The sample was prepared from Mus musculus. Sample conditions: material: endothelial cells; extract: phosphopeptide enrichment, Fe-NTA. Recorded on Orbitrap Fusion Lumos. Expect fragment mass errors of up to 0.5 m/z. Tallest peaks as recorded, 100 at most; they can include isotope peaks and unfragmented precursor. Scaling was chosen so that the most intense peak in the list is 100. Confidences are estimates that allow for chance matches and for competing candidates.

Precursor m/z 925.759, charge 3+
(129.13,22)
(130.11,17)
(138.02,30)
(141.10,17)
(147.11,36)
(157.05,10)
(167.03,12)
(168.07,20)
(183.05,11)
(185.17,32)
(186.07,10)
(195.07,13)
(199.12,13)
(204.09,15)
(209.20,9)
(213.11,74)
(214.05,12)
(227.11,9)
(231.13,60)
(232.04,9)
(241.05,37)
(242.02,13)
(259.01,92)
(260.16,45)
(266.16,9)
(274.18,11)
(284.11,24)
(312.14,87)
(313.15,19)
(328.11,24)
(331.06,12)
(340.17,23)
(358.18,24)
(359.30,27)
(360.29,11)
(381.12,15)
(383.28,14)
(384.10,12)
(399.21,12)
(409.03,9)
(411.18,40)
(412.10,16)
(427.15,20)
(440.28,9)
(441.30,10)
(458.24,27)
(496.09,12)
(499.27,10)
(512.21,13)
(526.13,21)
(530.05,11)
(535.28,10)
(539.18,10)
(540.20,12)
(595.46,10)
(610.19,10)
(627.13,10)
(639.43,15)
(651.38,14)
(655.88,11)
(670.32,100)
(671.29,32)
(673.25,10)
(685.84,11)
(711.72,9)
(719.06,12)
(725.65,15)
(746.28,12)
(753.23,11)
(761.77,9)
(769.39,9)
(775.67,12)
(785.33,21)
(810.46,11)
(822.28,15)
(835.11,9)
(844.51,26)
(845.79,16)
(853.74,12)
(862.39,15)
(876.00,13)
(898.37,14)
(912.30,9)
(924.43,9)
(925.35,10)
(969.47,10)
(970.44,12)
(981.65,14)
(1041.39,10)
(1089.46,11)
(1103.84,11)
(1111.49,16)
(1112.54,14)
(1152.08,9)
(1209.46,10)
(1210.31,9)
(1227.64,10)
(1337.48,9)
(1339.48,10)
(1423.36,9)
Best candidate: EEVLS(+79.97)ESETEAHQDAAALDPDVVIK, possible; alternatively EEVLSES(+79.97)ETEAHQDAAALDPDVVIK, unlikely; alternatively EEVLSESET(+79.97)EAHQDAAALDPDVVIK, unlikely
The fragments leave the site open.
Protein's organism: Mus musculus; Observed mass: 2774.255 Da
Peak identities under the best match:
y1+: 147.11
a2+: 231.13
b2-H2O+: 241.05
b2+: 259.01
y2+: 260.16
b3+: 358.18
y3+: 359.30
y4-H2O+: 440.28
y4-NH3+: 441.30
y4+: 458.24
b5-H3PO4+: 540.20
a5+: 610.19
y6+: 670.32
y6+ iso1: 671.29
b12++: 711.72
y14++: 746.28
y7+: 785.33
y8+: 898.37
y9+: 969.47
y11+: 1111.49
y11+ iso1: 1112.54